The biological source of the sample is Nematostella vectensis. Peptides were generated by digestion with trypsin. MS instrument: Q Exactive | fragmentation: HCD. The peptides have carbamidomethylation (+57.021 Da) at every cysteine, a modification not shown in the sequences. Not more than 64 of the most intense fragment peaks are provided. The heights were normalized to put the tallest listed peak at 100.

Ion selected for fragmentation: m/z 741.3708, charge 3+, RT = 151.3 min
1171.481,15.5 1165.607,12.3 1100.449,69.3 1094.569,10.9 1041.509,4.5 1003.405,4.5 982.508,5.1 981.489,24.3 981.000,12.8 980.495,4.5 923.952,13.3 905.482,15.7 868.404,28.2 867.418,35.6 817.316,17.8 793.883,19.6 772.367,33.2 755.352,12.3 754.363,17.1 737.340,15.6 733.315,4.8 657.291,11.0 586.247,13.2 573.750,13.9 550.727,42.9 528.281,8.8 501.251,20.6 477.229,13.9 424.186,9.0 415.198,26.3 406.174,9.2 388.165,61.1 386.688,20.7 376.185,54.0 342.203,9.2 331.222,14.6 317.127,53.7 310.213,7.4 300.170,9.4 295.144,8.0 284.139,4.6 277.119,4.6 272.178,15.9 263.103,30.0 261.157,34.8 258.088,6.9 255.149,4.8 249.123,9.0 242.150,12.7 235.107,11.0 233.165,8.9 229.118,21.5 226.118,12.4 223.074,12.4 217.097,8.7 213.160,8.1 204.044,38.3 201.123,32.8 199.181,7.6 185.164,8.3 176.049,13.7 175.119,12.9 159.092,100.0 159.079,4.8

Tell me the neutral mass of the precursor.
The expression (m/z − 1.00728) × 3 evaluates to 2221.091 Da.

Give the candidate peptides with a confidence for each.
FDLLFIVLDQMDPDNDRR [0.99]

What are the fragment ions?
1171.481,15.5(?) 1165.607,12.3(?) 1100.449,69.3(?) 1094.569,10.9(?) 1041.509,4.5(?) 1003.405,4.5(?) 982.508,5.1(?) 981.489,24.3(?) 981.000,12.8(?) 980.495,4.5(y16++) 923.952,13.3(y15++) 905.482,15.7(?) 868.404,28.2(?) 867.418,35.6(y14++) 817.316,17.8(?) 793.883,19.6(y13++) 772.367,33.2(y6+) 755.352,12.3(y6-NH3+) 754.363,17.1(y6-H2O+) 737.340,15.6(y12++) 733.315,4.8(?) 657.291,11.0(?) 586.247,13.2(?) 573.750,13.9(y9++) 550.727,42.9(?) 528.281,8.8(?) 501.251,20.6(?) 477.229,13.9(?) 424.186,9.0(?) 415.198,26.3(?) 406.174,9.2(?) 388.165,61.1(?) 386.688,20.7(y6++) 376.185,54.0(b3+) 342.203,9.2(int(DLL)) 331.222,14.6(y2+) 317.127,53.7(?) 310.213,7.4(?) 300.170,9.4(?) 295.144,8.0(?) 284.139,4.6(?) 277.119,4.6(?) 272.178,15.9(?) 263.103,30.0(b2+) 261.157,34.8(?) 258.088,6.9(?) 255.149,4.8(?) 249.123,9.0(?) 242.150,12.7(?) 235.107,11.0(a2+) 233.165,8.9(?) 229.118,21.5(?) 226.118,12.4(?) 223.074,12.4(?) 217.097,8.7(?) 213.160,8.1(?) 204.044,38.3(?) 201.123,32.8(?) 199.181,7.6(?) 185.164,8.3(?) 176.049,13.7(?) 175.119,12.9(y1+) 159.092,100.0(?) 159.079,4.8(?)

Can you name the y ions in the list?
y1, y2, y6, y9, y12, y13, y14, y15 and y16.